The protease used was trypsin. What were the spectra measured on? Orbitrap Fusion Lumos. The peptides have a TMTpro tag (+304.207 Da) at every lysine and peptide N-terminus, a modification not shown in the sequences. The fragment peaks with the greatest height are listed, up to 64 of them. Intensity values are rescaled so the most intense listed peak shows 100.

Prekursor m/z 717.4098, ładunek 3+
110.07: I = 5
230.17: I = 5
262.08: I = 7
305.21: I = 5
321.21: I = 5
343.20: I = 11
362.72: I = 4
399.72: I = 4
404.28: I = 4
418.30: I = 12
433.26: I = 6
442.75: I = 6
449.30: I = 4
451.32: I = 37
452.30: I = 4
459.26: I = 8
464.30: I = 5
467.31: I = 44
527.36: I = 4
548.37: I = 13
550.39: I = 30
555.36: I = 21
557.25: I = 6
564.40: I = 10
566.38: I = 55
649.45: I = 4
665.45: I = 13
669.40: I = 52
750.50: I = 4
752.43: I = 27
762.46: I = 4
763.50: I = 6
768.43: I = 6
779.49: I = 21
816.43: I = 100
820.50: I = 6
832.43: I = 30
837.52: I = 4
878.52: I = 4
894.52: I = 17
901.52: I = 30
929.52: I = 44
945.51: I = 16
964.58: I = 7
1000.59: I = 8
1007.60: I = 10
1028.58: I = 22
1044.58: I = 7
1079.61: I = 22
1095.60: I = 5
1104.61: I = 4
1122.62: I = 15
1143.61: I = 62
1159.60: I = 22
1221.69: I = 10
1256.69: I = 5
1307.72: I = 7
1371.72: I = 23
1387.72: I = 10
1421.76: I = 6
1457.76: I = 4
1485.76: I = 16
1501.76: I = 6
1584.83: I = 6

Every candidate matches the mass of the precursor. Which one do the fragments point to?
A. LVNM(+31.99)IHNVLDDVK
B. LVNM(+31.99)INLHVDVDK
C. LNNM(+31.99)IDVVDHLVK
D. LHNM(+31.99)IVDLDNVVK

D. How many b and y ions match? 4 for A, 2 for B, 3 for C and 14 for D.

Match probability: 90%
Ions assigned: 669.40 b3, 451.32 y1, 832.43 b4, 550.39 y2, 1159.60 b7, 555.36 b2, 945.51 b5, 418.30 b1, 1387.72 b9, 1044.58 b6, 763.50 y4, 1501.76 b10, 110.07 imm H, 305.21 intact tag, 878.52 y5, 649.45 y3, 527.36 a2